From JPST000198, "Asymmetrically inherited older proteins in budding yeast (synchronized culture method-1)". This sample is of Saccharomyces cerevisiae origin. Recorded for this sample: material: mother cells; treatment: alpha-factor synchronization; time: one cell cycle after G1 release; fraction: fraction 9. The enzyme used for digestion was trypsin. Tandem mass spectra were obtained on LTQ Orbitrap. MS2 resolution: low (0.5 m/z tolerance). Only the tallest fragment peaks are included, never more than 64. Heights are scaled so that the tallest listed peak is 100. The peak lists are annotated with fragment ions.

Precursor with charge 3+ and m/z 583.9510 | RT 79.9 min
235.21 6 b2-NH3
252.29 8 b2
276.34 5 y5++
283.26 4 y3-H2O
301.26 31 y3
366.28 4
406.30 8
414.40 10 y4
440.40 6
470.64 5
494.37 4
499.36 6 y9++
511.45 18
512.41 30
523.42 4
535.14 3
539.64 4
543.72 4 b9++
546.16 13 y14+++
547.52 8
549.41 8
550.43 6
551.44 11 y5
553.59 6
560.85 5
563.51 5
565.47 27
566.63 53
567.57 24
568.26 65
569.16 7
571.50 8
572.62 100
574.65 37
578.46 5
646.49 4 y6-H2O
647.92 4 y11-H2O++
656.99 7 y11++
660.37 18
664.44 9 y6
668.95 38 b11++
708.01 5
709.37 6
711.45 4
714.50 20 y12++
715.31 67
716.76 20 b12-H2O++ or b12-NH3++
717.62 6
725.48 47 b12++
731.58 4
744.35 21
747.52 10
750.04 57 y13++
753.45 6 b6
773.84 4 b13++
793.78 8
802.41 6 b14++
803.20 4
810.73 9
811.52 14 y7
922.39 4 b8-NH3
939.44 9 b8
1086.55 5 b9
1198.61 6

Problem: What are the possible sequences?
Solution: NHADEWGEFLHIPGK
Estimated probability: 0.99

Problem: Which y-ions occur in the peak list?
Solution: y3, y4, y5, y6, y7, y9, y11, y12, y13 and y14.

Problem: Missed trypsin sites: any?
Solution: There are none.

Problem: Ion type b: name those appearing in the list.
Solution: b2, b6, b8, b9, b11, b12, b13 and b14.